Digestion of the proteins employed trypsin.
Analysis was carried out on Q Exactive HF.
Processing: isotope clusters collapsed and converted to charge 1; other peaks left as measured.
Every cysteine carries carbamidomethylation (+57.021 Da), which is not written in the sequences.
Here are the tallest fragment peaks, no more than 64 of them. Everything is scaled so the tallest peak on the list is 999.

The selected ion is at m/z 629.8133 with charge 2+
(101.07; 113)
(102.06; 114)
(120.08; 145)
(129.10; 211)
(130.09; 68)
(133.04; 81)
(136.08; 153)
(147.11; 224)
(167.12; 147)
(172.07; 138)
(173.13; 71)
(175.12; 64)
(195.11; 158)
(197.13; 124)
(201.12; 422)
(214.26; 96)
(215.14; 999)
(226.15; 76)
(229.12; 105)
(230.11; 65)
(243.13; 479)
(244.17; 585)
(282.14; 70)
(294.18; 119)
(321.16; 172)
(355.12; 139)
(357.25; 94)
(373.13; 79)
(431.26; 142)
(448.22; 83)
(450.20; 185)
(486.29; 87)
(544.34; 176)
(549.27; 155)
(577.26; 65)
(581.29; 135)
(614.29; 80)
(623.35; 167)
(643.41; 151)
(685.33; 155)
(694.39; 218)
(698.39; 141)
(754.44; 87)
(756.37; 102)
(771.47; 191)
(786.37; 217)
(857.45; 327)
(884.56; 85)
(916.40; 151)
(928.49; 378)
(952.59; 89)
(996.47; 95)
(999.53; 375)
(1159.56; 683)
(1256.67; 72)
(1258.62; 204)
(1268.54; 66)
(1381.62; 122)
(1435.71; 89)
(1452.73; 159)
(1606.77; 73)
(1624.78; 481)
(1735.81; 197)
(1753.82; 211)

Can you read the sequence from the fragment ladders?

The precursor ion at m/z 629.8133 carries charge 2+, so its neutral mass is 1257.612 Da.

Series: y; read from: C-terminus; start: water plus a proton (19.018):
y1 147.11: +128.09 = K
y2 244.17: +97.06 = P
y3 357.25: +113.08 = L/I
y4 486.29: +129.04 = E
y5 623.35: +137.06 = H
y6 694.39: +71.04 = A
y7 857.45: +163.06 = Y
y8 928.49: +71.04 = A
y9 999.53: +71.04 = A
y10 1159.56: +160.03 = C(+57.02)
From the last y ion up to MH+: 99.06 = V

Match = VCAAYAHELPK, mass (calc.) = 1257.618 Da. Note that the steps do not separate L from I.

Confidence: confident, 99%
Assigned peaks: 102.06 [E immonium] | 129.10 [y1-H2O] | 130.09 [y1-NH3] | 133.04 [C(cam) immonium] | 136.08 [Y immonium] | 147.11 [y1] | 226.15 [y2-H2O] | 244.17 [y2] | 357.25 [y3] | 486.29 [y4] | 623.35 [y5] | 694.39 [y6] | 857.45 [y7] | 928.49 [y8] | 999.53 [y9] | 1159.56 [y10] | 1258.62 [p]